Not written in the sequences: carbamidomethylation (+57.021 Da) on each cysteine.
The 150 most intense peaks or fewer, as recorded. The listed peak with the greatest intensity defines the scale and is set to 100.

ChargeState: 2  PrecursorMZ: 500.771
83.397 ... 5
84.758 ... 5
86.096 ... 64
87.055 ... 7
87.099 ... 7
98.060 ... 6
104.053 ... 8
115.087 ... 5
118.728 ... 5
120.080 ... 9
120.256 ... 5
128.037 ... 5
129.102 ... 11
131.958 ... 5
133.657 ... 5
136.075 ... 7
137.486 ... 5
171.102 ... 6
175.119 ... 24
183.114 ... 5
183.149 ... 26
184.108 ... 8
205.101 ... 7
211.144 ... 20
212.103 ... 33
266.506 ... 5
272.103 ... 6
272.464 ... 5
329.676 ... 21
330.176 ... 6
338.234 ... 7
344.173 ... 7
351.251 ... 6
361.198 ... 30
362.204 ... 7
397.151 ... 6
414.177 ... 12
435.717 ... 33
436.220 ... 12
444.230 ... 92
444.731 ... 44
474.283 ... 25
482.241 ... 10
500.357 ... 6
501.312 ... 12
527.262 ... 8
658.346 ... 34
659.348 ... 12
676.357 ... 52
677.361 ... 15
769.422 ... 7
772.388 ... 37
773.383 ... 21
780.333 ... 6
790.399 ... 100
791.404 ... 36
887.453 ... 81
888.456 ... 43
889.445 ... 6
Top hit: IPNW(+15.99)IWR
Confidence: high
Calculated monoisotopic mass: 999.5290 Da; Intensity explained: 75%; Precursor neutral mass: 999.527 Da
Assigned peaks:
| m/z | ion |
|---|---|
| 86.096 | imm L/I |
| 87.055 | imm N |
| 87.099 | imm L/I iso1 |
| 175.119 | y1+ |
| 183.149 | a2+ |
| 184.108 | PN-CO internal |
| 211.144 | b2+ |
| 212.103 | PN internal |
| 344.173 | y2-NH3+ |
| 361.198 | y2+ |
| 362.204 | y2+ iso1 |
| 414.177 | PNW(+15.99) internal |
| 435.717 | y6-NH3++ |
| 436.220 | y6-NH3++ iso1 |
| 444.230 | y6++ |
| 444.731 | y6++ iso1 |
| 474.283 | y3+ |
| 527.262 | b4+ |
| 658.346 | y4-H2O+ |
| 659.348 | y4-H2O+ iso1 |
| 676.357 | y4+ |
| 677.361 | y4+ iso1 |
| 790.399 | y5+ |
| 791.404 | y5+ iso1 |
| 887.453 | y6+ |
| 888.456 | y6+ iso1 |

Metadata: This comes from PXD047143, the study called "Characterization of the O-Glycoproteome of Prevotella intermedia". Sample source (organism): Prevotella intermedia ATCC 25611 = DSM 20706. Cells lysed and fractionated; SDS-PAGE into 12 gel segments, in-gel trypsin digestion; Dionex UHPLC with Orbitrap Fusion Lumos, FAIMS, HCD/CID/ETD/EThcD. The sample: strain: ATCC 25611. Protease: trypsin. Instrument of acquisition: Orbitrap Fusion Lumos.